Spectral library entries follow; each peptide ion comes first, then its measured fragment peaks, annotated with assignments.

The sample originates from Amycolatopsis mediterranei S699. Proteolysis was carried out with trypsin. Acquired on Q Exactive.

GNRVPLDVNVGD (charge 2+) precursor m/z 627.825
- 87.056	102 [imm N]
- 129.102	110
- 134.045	98 [y1]
- 141.102	92
- 157.097	142
- 175.118	88
- 178.053	76
- 180.112	30
- 183.149	121
- 186.087	65
- 186.123	225
- 187.107	82
- 191.066	155 [y2]
- 197.128	99
- 210.025	91
- 211.144	60
- 214.119	295
- 215.102	63
- 290.133	127 [y3]
- 326.171	159 [internal-PLD]
- 328.172	197 [b3]
- 329.141	64
- 344.181	178
- 376.704	61 [b7++]
- 377.205	128
- 399.244	79 [a4]
- 412.743	74
- 425.234	61
- 426.242	121 [b8++]
- 426.741	173
- 427.241	292 [b4]
- 433.724	67
- 434.224	120
- 441.223	56
- 469.761	75
- 474.754	57 [b9-NH3++]
- 483.261	97 [b9++]
- 483.762	283
- 514.295	65
- 519.300	56
- 533.299	187
- 539.284	74 [internal-PLDVN]
- 610.378	31
- 619.814	76
- 630.353	33
- 637.372	82 [b6]
- 638.383	118
- 639.362	60
- 752.405	386 [b7]
- 753.407	692
- 828.418	62 [y8]
- 829.419	68
- 844.416	54
- 851.472	159 [b8]
- 852.476	350
- 867.438	30
- 873.476	106
- 938.522	97
- 949.486	31
- 956.482	81
- 965.518	273 [b9]
- 966.518	999
- 1037.585	77
- 1065.577	60 [y10-H2O]
Estimated confidence: very strong

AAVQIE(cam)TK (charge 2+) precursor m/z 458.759
- 70.066	245
- 72.081	999 [imm V]
- 74.061	87 [imm T]
- 84.045	67 [imm Q-NH3]
- 84.081	109 [imm K-NH3]
- 86.097	691 [imm L/I]
- 101.071	283 [imm Q]
- 102.055	48
- 110.072	70
- 115.087	368 [a2]
- 117.102	55
- 120.081	63
- 127.086	43
- 129.102	162 [y1-H2O]
- 130.086	55 [y1-NH3]
- 136.075	241
- 143.081	299 [b2]
- 143.117	148 [internal-AV-CO]
- 147.112	125 [y1]
- 155.081	48
- 159.076	87
- 159.112	90
- 171.112	71 [internal-AV]
- 172.108	211
- 173.092	58
- 173.129	60
- 175.119	180
- 197.128	120
- 199.180	231
- 200.103	116
- 201.087	49
- 201.124	56
- 208.382	99
- 211.108	50
- 227.175	107
- 228.134	219 [internal-VQ]
- 230.081	69
- 230.150	44 [y2-H2O]
- 242.150	94 [b3]
- 248.160	159 [y2]
- 300.156	49 [internal-IE(cam)]
- 329.183	70 [y5-H2O++]
- 359.192	80
- 366.206	148
- 376.182	73
- 416.212	64 [y3-H2O]
- 434.224	169 [y3]
- 503.287	51
- 533.303	76
- 547.307	358 [y4]
- 557.337	67
- 602.278	119
- 605.322	102
- 618.346	81
- 625.292	53
- 634.355	89
- 657.352	84 [y5-H2O]
- 658.338	220 [y5-NH3]
- 675.367	326 [y5]
- 689.308	184
- 717.404	184
- 731.407	106
- 774.434	194 [y6]
- 802.387	51
Estimated confidence: strong

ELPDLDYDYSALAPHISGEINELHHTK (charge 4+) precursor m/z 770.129
- 213.087	934 [internal-PD]
- 215.139	999 [a2]
- 225.123	50 [b2-H2O]
- 229.119	265 [internal-DL]
- 235.119	291 [internal-PH]
- 243.134	166 [b2]
- 248.161	113 [y2]
- 251.103	327 [internal-YS]
- 279.098	217 [internal-DY]
- 298.175	47
- 326.170	336 [internal-LPD]
- 344.145	62 [internal-DLD]
- 348.201	54 [internal-PHI]
- 367.207	50 [y3-H2O]
- 372.223	145
- 385.219	283 [y3]
- 394.124	209 [internal-DYD]
- 437.202	55 [b4-H2O]
- 441.198	604 [internal-PDLD]
- 505.927	45
- 522.279	261 [y4]
- 537.943	127 [y14+++]
- 542.330	59
- 604.258	62 [internal-PDLDY]
- 621.295	61 [internal-PHISGE]
- 632.814	42 [y11++]
- 635.360	124 [y5]
- 682.839	55
- 709.593	139 [y25++++]
- 709.841	172 [y25++++ 13C]
- 719.288	312 [internal-PDLDYD]
- 749.382	42 [y13-NH3++]
- 757.890	201 [y13++]
- 797.408	173 [y14-H2O++]
- 806.415	939 [y14++]
- 832.919	51 [y15-H2O++]
- 841.929	242 [y15++]
- 842.442	204
- 878.450	160 [y7]
- 898.469	222 [y16++]
- 922.922	58
- 923.406	47
- 933.990	166 [y17++]
- 934.496	259 [y17++ 13C]
- 966.552	54
- 969.003	43 [y18-NH3++]
- 977.513	393 [y18++]
- 984.499	64
- 991.535	53 [y8]
- 1022.395	49
- 1040.421	135
- 1041.040	146
- 1059.032	154 [y19++]
- 1060.053	55
- 1116.539	171 [y20++]
- 1117.055	218
- 1177.586	54 [y10]
- 1183.593	43
- 1198.082	97 [y21++]
- 1255.597	53 [y22++]
- 1264.624	348 [y11]
- 1377.697	144 [y12]
- 1611.798	111 [y14]
- 1612.800	128 [y14 13C]
Estimated confidence: very strong

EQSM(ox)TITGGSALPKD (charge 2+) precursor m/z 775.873
- 129.066	87
- 129.102	178
- 147.076	28
- 175.119	30
- 178.053	41
- 210.026	118
- 226.154	419 [internal-PK]
- 235.075	32 [internal-SM(ox)]
- 240.097	155 [b2-H2O]
- 241.080	27 [b2-NH3]
- 258.108	98 [b2]
- 262.139	102 [y2]
- 309.118	32
- 318.113	41 [internal-SM(ox)T-H2O]
- 327.129	73 [b3-H2O]
- 336.122	27 [internal-SM(ox)T]
- 359.192	999 [y3]
- 456.151	41
- 469.237	25
- 472.275	97 [y4]
- 474.166	78 [b4-H2O]
- 487.250	30
- 557.202	267
- 575.211	113 [b5-H2O]
- 600.333	25
- 642.294	79
- 658.405	38
- 660.406	36
- 670.284	104
- 678.380	29
- 683.354	141
- 687.365	30 [y7]
- 688.296	29 [b6-H2O]
- 744.386	197 [y8]
- 789.339	27 [b7-H2O]
- 805.372	27
- 845.432	518 [y9]
- 958.514	146 [y10]
- 1059.555	175 [y11]
- 1229.630	46 [y13-CH4SO]
- 1293.623	112 [y13]
Estimated confidence: very strong